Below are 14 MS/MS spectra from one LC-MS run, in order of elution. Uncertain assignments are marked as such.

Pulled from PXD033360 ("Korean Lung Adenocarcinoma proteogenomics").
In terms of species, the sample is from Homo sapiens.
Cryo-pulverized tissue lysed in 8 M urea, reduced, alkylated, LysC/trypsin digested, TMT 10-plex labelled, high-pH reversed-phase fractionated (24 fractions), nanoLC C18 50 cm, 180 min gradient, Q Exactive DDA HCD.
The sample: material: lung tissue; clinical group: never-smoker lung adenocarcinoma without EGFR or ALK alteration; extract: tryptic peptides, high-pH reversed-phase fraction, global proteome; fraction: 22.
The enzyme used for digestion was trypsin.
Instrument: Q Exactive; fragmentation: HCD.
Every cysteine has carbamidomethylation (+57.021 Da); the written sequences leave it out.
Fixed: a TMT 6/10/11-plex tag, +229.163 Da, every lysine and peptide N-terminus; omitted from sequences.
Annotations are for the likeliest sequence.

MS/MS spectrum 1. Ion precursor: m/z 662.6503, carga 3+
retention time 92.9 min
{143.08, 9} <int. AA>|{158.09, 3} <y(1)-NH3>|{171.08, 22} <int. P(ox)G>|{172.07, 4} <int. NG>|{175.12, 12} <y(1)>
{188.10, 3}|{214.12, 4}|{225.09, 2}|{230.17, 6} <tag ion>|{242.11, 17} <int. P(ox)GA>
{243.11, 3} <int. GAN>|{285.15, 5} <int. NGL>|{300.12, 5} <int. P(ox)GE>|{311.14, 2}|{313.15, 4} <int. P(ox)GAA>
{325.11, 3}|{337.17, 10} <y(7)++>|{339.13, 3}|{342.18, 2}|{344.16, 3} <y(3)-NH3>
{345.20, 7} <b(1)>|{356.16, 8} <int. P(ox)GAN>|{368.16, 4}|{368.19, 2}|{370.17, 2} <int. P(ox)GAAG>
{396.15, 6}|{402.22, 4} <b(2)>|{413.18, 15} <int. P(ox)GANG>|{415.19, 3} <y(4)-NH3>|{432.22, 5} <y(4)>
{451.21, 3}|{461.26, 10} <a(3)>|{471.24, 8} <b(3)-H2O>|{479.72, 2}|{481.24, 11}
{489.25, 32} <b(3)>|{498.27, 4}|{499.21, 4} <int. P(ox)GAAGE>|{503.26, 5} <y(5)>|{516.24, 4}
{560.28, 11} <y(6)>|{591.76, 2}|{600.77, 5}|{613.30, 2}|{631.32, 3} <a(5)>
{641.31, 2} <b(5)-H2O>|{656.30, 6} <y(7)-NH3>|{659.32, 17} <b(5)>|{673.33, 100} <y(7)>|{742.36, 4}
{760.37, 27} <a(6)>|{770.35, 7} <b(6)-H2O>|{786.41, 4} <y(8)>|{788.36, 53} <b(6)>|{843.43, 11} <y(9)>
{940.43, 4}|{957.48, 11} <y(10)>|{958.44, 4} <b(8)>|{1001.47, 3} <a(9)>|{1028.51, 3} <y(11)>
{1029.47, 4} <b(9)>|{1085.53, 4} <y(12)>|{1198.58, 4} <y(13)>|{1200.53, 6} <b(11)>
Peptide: DGSP(ox)GEP(ox)GANGLP(ox)GAAGER
ID confidence: 75%
Other possibilities: none of these 25%

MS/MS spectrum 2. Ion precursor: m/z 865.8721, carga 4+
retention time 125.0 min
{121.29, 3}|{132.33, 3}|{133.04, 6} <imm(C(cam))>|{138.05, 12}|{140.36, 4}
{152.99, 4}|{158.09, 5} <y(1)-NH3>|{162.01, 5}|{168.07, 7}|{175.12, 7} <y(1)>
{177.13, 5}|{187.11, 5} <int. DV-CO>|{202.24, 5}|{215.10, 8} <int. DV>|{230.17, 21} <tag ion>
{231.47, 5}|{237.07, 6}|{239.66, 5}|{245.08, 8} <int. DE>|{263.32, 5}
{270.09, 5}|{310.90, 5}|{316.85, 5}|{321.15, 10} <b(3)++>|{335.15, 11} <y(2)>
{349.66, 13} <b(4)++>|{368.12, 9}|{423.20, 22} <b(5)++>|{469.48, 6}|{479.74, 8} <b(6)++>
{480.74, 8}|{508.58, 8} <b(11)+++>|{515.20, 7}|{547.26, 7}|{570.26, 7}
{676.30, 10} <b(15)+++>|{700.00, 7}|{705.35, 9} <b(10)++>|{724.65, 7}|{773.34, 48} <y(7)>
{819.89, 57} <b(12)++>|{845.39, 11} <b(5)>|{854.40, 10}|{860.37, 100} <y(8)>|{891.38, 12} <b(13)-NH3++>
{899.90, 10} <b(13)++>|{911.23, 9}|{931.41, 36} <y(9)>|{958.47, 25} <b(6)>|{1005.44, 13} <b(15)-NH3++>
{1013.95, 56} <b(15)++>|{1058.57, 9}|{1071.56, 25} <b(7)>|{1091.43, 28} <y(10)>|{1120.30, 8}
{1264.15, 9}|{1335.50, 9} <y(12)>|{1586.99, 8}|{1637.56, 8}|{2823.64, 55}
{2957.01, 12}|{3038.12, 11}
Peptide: CNHGFILSHNNDCIDVDECASGNGN(-nh3)LCR
ID confidence: 35%
Other possibilities: CNHGFILSHNNDCIDVDECASGN(-nh3)GNLCR 35%; none of these 30%
The fragments leave the site open.

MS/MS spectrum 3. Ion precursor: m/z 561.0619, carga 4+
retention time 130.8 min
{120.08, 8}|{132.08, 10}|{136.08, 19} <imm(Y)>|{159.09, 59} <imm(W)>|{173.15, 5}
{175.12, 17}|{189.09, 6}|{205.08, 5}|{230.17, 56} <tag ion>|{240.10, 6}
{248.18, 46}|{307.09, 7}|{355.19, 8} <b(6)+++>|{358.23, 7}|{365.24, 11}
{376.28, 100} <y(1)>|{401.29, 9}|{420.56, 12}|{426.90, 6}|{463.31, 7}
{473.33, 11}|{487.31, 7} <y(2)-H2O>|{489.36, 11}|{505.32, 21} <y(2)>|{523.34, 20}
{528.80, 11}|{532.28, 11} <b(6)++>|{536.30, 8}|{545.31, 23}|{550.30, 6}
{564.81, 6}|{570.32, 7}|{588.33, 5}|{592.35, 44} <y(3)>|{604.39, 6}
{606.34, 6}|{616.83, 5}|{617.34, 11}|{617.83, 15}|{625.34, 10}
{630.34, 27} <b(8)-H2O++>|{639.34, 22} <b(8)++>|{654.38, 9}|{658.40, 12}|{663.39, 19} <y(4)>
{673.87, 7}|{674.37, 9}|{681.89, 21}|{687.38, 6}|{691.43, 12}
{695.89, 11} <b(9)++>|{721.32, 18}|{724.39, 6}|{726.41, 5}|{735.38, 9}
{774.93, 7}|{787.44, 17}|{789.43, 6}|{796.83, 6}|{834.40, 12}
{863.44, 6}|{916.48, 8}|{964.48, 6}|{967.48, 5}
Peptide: RYDRNEITIWASEK at M+2
ID confidence: 99%
Source protein: Lysophospholipase D GDPD3 (GDPD3, Q7L5L3); Protein's organism: Homo sapiens

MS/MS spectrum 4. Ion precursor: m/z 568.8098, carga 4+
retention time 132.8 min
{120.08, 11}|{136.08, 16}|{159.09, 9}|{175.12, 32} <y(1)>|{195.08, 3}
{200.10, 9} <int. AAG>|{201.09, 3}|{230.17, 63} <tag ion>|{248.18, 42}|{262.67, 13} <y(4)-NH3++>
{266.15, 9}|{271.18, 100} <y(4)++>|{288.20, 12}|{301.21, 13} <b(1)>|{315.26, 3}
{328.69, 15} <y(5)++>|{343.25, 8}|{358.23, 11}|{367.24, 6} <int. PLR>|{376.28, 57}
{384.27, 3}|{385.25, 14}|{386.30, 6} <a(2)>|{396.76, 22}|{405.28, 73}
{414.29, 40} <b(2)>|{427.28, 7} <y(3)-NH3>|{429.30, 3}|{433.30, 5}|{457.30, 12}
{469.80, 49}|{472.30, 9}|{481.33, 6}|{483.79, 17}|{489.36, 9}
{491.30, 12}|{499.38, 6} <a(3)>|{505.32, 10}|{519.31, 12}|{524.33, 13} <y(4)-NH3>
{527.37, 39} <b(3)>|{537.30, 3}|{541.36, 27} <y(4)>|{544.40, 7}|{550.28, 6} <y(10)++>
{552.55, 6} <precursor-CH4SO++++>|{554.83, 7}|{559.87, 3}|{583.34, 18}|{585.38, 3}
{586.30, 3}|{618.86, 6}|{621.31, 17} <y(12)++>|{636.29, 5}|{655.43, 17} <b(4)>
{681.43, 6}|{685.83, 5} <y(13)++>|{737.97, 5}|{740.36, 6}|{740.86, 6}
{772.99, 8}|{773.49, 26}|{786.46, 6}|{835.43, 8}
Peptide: ALLQM(ox)VEAAGAAEDDPLRR at M+1
ID confidence: 90%
Source protein: Anion exchange protein 2 (SLC4A2, P04920); Protein's organism: Homo sapiens

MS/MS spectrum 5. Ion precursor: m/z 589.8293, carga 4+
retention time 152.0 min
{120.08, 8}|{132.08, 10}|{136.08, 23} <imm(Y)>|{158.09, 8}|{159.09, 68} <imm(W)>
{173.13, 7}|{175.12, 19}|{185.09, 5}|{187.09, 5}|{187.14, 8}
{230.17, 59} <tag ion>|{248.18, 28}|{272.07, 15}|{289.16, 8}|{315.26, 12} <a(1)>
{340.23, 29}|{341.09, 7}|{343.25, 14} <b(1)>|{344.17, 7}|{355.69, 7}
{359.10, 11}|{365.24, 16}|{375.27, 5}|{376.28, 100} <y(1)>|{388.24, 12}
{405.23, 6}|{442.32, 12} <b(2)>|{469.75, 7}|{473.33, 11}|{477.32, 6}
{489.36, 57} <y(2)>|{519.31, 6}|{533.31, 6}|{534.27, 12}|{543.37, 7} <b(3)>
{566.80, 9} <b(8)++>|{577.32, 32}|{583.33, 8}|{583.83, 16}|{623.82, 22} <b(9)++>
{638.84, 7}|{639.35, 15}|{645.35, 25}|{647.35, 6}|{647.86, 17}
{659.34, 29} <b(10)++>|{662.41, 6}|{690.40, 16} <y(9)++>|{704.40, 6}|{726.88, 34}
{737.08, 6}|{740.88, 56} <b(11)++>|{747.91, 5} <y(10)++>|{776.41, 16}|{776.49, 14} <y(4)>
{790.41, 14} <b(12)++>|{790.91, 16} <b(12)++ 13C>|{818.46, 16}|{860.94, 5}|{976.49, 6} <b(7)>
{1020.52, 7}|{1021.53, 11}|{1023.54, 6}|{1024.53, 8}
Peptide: IVTCGTDRNAYVWTLK at M+1
ID confidence: 99%
Source protein: Actin-related protein 2/3 complex subunit 1B (ARPC1B, O15143); Protein's organism: Homo sapiens

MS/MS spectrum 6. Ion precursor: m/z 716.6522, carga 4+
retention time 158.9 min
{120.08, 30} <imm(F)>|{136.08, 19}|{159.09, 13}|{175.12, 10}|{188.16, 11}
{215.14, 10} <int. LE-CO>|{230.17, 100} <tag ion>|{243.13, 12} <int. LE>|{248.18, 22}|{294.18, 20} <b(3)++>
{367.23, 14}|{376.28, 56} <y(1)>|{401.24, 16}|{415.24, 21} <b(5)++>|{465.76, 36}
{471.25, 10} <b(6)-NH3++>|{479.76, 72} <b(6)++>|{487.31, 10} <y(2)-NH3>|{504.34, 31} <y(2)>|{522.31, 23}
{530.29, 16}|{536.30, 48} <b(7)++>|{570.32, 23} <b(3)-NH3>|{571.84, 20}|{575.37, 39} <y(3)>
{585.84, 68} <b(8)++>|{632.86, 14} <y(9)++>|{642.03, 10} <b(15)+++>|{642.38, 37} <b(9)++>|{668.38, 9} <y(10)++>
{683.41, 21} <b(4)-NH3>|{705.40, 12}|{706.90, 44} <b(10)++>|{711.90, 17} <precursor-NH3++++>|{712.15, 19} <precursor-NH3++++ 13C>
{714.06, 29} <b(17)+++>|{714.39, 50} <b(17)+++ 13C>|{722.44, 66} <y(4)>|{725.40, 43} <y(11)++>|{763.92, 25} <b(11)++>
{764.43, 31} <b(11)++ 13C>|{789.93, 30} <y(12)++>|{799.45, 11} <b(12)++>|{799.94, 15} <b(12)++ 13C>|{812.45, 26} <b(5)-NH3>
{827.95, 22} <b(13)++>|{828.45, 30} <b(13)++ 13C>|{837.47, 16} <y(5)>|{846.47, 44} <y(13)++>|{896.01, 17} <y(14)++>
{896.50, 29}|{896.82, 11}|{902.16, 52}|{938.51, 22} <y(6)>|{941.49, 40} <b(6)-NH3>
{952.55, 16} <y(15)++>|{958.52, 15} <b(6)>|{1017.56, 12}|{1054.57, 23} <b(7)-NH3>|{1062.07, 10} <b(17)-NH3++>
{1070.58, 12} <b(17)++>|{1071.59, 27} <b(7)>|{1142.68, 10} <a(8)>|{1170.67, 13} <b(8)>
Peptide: SNRLEELVLENAGLRTDFAQK at M+2
ID confidence: 99%
Source protein: F-actin-uncapping protein LRRC16A (CARMIL1, Q5VZK9); Protein's organism: Homo sapiens

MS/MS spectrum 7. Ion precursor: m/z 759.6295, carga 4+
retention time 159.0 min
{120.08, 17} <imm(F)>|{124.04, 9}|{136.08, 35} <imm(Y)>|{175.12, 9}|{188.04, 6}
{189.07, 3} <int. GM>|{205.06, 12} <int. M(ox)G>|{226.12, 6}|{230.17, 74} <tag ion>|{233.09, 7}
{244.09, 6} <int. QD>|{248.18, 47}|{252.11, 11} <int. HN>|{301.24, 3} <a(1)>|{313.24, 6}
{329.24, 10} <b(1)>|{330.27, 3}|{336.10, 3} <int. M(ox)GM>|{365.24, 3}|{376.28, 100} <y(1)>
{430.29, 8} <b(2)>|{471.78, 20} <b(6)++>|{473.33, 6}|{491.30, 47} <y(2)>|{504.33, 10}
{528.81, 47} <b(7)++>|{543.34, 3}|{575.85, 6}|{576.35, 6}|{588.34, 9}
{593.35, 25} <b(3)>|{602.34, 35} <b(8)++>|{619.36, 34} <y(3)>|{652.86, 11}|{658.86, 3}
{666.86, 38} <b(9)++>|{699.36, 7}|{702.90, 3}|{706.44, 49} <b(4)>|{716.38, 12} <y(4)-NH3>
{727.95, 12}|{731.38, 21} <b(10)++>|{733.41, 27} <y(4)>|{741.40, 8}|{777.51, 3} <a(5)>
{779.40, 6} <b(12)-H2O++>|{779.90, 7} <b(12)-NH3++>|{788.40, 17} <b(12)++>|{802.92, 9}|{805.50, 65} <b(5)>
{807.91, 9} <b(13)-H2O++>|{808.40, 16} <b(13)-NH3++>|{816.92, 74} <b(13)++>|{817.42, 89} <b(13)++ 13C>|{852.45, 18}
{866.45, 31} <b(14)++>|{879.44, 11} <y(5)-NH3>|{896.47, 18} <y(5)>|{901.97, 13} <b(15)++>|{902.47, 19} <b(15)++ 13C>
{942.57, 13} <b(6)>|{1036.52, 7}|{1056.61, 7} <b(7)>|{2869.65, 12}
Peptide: VTYLVHNFEEGGGVAM(ox)GMYNQDK at M+2
ID confidence: 60%
Other possibilities: VTYLVHNFEEGGGVAMGM(ox)YNQDK at M+2 40%
The fragments leave the site open.
Source protein: Isocitrate dehydrogenase [NADP] cytoplasmic (IDH1, O75874); Protein's organism: Homo sapiens

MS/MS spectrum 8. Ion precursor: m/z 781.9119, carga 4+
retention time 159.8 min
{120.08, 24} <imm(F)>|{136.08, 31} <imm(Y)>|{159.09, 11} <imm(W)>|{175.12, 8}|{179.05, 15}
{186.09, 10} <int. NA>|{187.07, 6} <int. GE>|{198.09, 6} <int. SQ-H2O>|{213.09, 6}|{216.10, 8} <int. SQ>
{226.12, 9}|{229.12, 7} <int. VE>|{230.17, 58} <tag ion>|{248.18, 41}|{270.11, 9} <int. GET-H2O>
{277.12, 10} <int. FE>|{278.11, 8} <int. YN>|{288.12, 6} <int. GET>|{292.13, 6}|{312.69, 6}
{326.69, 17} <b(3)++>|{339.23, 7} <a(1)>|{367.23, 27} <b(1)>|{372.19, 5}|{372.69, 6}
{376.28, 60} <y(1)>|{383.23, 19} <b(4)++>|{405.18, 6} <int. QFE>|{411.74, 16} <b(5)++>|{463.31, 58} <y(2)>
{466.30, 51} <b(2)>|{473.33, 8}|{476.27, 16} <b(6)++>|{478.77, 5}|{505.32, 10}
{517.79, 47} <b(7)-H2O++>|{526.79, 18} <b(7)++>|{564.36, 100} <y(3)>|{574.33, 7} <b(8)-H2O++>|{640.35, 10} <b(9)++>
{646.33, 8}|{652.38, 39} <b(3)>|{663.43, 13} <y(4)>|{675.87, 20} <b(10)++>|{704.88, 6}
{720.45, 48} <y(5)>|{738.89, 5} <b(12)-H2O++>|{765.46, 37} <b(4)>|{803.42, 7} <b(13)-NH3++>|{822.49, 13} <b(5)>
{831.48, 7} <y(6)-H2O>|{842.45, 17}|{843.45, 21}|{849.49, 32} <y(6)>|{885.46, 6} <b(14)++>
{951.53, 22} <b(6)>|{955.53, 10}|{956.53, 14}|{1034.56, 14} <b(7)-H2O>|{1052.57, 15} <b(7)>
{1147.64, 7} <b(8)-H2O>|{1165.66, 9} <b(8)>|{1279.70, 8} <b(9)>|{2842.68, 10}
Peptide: HVWLGETINAGSQFEYNVEGVTSK at M+1
ID confidence: 98%
Source protein: Collagen alpha-2(I) chain (COL1A2, P08123); Protein's organism: Homo sapiens

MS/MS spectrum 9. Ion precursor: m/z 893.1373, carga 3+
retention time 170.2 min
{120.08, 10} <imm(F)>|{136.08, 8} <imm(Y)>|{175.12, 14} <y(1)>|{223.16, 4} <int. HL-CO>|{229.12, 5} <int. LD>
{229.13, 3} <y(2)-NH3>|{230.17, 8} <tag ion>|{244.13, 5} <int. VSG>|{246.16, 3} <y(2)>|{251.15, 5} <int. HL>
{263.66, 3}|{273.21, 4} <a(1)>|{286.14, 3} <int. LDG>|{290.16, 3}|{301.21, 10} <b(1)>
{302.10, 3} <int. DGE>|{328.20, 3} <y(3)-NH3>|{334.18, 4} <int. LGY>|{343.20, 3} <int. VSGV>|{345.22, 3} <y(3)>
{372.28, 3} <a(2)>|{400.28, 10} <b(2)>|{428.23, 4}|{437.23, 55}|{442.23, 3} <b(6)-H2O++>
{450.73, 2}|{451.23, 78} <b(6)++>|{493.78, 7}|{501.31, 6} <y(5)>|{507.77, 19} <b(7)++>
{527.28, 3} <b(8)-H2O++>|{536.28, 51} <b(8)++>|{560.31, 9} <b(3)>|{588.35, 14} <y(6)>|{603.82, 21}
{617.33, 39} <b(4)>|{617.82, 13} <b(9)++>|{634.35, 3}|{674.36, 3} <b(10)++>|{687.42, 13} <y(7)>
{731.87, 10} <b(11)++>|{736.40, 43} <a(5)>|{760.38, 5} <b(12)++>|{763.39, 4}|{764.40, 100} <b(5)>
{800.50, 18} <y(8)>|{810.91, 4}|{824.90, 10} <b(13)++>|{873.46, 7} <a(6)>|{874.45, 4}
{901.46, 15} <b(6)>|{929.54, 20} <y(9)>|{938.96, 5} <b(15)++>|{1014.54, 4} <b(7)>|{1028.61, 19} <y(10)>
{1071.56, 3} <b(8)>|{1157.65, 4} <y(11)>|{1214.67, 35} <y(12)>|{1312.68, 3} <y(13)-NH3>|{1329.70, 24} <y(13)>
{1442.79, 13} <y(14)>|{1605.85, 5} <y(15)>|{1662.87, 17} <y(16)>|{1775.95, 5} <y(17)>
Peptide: AVCGFHLGYLDGEVELVSGVVAR at M+1
ID confidence: 99%
Source protein: Synaptic vesicle membrane protein VAT-1 homolog (VAT1, Q99536); Protein's organism: Homo sapiens

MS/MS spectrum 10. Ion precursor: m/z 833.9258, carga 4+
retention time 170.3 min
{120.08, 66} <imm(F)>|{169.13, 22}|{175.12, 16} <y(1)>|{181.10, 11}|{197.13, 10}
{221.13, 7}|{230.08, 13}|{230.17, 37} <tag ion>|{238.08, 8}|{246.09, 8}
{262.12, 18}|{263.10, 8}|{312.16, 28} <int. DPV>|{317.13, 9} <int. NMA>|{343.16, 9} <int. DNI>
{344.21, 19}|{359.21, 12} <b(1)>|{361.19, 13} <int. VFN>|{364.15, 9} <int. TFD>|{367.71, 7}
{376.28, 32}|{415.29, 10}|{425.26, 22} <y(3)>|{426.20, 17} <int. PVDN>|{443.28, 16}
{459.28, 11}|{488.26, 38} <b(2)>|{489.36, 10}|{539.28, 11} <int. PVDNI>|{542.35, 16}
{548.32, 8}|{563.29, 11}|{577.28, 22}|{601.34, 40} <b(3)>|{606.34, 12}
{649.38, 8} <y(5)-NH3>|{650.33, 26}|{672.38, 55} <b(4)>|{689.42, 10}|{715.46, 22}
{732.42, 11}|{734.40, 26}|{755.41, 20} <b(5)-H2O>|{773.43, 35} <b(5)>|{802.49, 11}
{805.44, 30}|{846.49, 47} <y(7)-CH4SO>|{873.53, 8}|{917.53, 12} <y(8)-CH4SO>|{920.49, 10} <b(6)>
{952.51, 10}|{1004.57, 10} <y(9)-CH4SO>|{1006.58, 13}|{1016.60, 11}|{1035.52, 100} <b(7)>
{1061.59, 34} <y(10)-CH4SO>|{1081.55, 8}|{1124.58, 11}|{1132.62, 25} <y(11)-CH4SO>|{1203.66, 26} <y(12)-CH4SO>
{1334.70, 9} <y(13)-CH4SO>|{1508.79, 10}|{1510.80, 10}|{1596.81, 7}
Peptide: EELATFDPVDNIVFNMAAGSAPM(ox)QLHLR at M+1
ID confidence: 65%
Other possibilities: EELATFDPVDNIVFNM(ox)AAGSAPMQLHLR at M+1 15%; none of these 20%
The fragments leave the site open.

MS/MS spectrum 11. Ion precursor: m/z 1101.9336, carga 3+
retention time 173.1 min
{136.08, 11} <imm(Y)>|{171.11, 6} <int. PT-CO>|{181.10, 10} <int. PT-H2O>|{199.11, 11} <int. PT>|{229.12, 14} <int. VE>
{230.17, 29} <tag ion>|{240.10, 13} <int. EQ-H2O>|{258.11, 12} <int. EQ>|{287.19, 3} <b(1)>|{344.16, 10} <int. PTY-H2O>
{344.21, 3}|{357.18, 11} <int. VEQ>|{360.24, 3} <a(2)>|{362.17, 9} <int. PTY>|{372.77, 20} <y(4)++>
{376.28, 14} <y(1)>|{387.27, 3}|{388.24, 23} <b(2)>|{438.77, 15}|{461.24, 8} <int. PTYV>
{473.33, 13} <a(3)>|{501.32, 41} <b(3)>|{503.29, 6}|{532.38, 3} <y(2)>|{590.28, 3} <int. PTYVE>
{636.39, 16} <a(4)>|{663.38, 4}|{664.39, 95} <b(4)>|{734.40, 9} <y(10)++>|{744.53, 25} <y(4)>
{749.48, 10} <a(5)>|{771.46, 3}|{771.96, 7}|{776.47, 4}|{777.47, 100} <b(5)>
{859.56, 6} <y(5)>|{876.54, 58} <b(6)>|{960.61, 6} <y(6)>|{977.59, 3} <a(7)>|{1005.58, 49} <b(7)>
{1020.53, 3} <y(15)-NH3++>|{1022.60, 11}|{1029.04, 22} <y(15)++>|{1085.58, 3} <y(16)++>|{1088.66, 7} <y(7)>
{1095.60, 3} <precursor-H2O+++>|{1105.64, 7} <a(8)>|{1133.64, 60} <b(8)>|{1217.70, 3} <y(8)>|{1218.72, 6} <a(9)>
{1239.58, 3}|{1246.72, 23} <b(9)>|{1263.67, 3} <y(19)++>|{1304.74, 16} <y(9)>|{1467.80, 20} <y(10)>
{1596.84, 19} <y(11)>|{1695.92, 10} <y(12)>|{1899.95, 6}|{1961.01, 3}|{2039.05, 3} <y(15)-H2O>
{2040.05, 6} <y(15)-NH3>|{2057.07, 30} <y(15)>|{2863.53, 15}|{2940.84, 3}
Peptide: GTLYIVEQIPTYVEYSEQTDVLRK at M+1
ID confidence: 99%
Source protein: Phospholipase B-like 1 (PLBD1, Q6P4A8); Protein's organism: Homo sapiens

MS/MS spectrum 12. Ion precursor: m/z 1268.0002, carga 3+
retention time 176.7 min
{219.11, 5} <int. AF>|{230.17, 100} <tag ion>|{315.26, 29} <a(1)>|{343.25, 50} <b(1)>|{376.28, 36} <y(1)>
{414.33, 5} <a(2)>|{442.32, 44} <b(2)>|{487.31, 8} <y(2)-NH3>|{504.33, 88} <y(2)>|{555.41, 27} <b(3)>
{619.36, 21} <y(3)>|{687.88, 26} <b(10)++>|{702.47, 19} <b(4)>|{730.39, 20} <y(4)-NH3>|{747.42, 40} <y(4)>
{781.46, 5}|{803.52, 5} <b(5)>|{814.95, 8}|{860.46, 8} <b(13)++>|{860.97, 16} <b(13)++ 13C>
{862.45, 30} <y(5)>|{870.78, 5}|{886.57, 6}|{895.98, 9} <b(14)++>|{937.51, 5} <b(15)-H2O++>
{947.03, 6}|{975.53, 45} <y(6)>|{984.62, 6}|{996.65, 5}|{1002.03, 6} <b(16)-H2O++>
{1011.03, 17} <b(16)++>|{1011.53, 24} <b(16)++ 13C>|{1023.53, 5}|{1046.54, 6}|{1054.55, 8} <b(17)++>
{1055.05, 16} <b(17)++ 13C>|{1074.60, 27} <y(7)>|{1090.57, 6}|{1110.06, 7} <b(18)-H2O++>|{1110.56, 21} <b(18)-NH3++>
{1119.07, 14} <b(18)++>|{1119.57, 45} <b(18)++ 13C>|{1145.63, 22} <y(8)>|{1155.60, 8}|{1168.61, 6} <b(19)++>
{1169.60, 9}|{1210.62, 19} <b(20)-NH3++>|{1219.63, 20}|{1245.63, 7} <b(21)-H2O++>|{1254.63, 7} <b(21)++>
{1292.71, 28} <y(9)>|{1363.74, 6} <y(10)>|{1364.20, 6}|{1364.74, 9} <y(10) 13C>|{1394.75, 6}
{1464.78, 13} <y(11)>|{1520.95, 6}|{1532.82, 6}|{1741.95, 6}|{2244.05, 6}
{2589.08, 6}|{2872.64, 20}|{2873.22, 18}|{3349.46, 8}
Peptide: IVIFTQGRDDTIMATESEVTAFAVLDQDQK at M+2
ID confidence: 99%
Source protein: Adenosine kinase (ADK, P55263); Protein's organism: Homo sapiens

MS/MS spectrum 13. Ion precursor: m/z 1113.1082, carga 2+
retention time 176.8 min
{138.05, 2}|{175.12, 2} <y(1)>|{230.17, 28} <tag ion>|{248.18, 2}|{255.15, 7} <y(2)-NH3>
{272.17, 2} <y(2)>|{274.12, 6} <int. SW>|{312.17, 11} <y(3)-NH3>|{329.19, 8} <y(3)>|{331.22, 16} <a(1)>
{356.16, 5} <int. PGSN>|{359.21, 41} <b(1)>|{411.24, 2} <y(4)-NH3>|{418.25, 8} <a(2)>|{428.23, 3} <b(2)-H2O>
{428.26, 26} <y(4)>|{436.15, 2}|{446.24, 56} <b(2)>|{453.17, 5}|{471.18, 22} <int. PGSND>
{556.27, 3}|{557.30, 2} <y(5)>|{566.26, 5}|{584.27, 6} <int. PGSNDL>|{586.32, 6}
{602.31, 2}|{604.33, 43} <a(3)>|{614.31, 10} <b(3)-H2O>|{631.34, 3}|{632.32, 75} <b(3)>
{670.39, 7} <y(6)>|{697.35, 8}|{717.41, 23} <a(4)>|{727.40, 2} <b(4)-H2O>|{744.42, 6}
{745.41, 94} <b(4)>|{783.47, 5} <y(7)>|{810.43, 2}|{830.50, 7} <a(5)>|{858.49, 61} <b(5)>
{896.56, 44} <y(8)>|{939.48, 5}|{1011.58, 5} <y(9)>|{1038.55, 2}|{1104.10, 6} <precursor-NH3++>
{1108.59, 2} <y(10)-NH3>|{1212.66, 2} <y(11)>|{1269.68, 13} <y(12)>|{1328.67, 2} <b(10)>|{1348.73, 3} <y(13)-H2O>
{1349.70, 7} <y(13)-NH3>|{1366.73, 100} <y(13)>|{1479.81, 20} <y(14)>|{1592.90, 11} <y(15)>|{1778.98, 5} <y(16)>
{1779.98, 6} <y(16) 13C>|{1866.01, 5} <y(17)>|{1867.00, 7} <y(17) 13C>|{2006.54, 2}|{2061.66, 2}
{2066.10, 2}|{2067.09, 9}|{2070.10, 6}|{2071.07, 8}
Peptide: ESWLLPGSNDLLLEVGPR at M+1
ID confidence: 99%
Source protein: Phosphoribosylformylglycinamidine synthase (PFAS, O15067); Protein's organism: Homo sapiens

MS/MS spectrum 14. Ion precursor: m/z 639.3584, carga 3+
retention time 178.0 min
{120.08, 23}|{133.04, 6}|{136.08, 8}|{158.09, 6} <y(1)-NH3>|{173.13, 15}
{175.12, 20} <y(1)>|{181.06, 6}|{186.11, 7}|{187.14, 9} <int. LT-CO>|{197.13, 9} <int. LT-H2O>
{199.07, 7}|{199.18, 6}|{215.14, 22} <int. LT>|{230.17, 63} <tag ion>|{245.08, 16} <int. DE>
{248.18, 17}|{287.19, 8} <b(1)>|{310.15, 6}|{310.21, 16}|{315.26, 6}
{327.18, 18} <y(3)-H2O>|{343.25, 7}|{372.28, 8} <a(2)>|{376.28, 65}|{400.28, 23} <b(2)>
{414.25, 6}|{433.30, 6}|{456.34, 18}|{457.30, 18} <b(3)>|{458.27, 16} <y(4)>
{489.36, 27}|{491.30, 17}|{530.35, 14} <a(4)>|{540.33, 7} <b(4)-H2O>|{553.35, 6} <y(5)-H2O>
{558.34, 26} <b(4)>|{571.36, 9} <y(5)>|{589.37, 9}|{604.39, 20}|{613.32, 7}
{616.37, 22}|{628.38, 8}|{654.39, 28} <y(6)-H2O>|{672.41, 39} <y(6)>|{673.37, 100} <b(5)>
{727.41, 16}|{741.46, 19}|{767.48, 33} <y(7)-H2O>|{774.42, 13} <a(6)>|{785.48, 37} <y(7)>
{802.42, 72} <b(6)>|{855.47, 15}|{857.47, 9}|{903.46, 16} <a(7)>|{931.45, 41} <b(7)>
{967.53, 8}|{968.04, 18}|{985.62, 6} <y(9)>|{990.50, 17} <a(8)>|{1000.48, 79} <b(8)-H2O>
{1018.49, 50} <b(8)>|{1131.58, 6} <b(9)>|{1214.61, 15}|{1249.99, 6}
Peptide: GLGTDEESILTLLTS(-h2o)R
ID confidence: 75%
Other possibilities: GLGTDEESILTLLT(-h2o)SR 10%
The fragments leave the site open.
Source protein: Annexin A5 (ANXA5, P08758); Protein's organism: Homo sapiens